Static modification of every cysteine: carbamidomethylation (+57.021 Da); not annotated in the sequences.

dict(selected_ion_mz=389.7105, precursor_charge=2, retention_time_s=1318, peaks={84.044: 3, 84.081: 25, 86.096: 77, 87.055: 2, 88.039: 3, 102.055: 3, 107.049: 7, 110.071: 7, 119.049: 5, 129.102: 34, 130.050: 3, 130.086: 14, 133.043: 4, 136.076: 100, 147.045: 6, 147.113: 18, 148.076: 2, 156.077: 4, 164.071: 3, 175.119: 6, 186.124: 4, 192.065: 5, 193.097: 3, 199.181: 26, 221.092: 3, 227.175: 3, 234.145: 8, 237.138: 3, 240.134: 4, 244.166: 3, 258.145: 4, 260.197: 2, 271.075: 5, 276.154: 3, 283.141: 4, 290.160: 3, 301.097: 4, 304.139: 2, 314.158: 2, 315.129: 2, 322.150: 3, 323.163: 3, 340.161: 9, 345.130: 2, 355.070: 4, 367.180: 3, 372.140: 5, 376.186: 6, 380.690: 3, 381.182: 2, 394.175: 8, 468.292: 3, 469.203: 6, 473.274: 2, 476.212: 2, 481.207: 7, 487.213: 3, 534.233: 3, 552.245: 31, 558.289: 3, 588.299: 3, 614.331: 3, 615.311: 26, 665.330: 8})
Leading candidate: IIASCSK (near certain, 99%)
PTMs: only the fixed ones
Calculated monoisotopic mass: 777.4055 Da
Matched intensity: 47%
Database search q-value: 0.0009
Identified fragments: {"84.081": "immonium K-NH3", "86.096": "immonium L/I", "129.102": "y1-H2O", "130.086": "y1-NH3", "133.043": "immonium C(cam)", "147.113": "y1", "199.181": "a2", "227.175": "b2", "234.145": "y2", "394.175": "y3", "481.207": "y4", "534.233": "y5-H2O", "552.245": "y5", "665.330": "y6"}

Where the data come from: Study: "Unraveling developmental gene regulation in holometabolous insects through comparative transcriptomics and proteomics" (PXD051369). Sample source (organism): Bombyx mori. Developmental time course of the silkworm Bombyx mori covering egg, larval, pupal and adult stages, profiled by paired proteomics and 3' RNA-seq from the same whole-animal samples. Five pooled replicates per timepoint were measured by label-free single-shot proteomics to characterise stage-specific protein dynamics and compare them with transcripts and with Drosophila melanogaster. Conditions of this sample: material: whole animal; time: egg, freshly laid (white); stage: egg. The protease here was trypsin. MS2 spectra: HCD, acquired on Orbitrap Exploris 480.